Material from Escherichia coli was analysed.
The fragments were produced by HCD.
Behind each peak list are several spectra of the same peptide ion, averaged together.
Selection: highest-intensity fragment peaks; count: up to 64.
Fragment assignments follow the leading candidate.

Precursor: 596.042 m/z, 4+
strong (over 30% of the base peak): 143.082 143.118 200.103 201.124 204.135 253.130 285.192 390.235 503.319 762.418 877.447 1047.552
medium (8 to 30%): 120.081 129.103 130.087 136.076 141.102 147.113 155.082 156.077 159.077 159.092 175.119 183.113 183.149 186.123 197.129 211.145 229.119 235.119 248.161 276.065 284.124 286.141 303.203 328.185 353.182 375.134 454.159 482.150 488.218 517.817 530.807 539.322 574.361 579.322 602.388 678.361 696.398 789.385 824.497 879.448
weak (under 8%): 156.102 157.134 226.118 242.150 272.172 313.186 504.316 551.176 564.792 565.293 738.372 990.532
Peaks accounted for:
156.08: y1
159.09: Imm-W
201.12: a2
229.12: b2
235.12: y2-H2O
253.13: y2
328.19: b3
678.36: y7
789.39: y8-H2O
Peptide call: DIVAIGC(+57.02)HGQTVWHEPTGVAPH
Confidence: 60%
Runners-up: anything else 40%